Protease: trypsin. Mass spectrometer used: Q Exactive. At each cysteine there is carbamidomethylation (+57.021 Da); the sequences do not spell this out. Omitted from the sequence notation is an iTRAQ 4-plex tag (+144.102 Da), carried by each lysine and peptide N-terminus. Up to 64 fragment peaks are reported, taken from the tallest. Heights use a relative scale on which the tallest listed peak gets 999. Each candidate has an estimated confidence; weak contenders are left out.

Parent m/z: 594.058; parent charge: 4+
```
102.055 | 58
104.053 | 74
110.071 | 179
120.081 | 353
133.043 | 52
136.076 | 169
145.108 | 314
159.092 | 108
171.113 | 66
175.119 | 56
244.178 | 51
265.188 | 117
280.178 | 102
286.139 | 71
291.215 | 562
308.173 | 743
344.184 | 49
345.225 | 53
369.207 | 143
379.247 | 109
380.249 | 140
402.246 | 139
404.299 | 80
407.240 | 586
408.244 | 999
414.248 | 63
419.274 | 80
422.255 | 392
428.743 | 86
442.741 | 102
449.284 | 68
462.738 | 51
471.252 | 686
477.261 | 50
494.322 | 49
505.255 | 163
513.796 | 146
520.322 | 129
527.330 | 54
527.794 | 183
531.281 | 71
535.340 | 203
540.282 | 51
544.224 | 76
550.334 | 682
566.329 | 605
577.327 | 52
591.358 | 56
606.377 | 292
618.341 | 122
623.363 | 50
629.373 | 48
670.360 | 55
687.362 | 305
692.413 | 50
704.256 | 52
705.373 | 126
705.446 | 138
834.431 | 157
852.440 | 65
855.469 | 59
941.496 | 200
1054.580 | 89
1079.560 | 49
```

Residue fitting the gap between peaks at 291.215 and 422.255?
The gap comes to 131.040. The residue that fits is methionine (M), residue mass 131.040.

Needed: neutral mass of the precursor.
It comes to 2372.203 Da, via (m/z − 1.00728) × 4.

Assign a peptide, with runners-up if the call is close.
VTCISFPTTEDCIVAIMK, probability 99%

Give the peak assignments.
102.055: imm. E; 104.053: imm. M; 120.081: imm. F; 133.043: imm. C(cam); 145.108: whole tag; 244.178: b1; 291.215: y1; 345.225: b2; 422.255: y2; 477.261: a3; 505.255: b3; 535.340: y3; 544.224: internal PTTED; 606.377: y4; 618.341: b4; 687.362: b5-H2O; 704.256: internal PTTEDC; 705.373: b5; 705.446: y5; 834.431: b6-H2O; 852.440: b6

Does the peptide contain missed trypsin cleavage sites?
Zero missed sites.

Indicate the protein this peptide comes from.
Lactotransferrin (Ltf, P08071), residues 387 to 404.

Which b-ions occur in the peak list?
b1, b2, b3, b4, b5 and b6.

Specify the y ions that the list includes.
y1, y2, y3, y4 and y5.